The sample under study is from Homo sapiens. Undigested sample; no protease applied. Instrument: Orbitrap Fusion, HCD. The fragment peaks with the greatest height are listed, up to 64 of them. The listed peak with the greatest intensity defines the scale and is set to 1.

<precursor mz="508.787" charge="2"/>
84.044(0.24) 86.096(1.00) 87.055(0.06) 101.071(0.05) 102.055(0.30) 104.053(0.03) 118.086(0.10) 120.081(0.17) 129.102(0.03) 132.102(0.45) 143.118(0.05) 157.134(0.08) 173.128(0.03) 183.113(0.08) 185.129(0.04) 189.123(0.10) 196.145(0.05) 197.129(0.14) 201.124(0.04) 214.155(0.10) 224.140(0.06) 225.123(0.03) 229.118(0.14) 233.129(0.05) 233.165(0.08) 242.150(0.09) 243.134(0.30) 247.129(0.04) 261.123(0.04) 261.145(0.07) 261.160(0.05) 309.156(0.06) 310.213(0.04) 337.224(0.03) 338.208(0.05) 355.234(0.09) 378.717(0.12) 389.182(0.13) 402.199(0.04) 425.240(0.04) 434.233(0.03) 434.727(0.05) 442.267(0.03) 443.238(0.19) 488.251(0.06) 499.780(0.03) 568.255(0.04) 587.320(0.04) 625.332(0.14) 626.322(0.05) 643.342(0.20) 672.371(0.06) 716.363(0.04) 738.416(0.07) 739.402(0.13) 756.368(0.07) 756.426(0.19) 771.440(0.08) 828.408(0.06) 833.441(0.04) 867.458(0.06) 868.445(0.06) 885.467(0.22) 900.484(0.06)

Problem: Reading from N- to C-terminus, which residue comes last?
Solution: L/I = leucine or isoleucine.

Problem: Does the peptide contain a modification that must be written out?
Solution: The answer is no.

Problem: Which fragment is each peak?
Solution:
ion	m/z
imm E-H2O	84.04
imm L/I	86.10
imm N	87.06
a1+	101.07
imm E	102.06
y1+	132.10
internal IS-CO	173.13
internal IS-H2O	183.11
internal IS	201.12
a2+	214.16
b2-H2O+	224.14
b2-NH3+	225.12
b2+	242.15
y2-H2O+	243.13
y2+	261.15
b3-H2O+	337.22
b3-NH3+	338.21
b3+	355.23
internal ISSN	402.20
b4-NH3+	425.24
b4+	442.27
precursor-H2O++	499.78
b6-H2O+	625.33
b6+	643.34
b7-H2O+	738.42
b7-NH3+	739.40
b7+	756.43
b8-H2O+	867.46
b8-NH3+	868.45
b8+	885.47

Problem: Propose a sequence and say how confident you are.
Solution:
- QLISSNLEL, confident, 99%

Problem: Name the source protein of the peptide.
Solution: Proteasome subunit beta type-7 (PSMB7, Q99436), residues 100 to 108.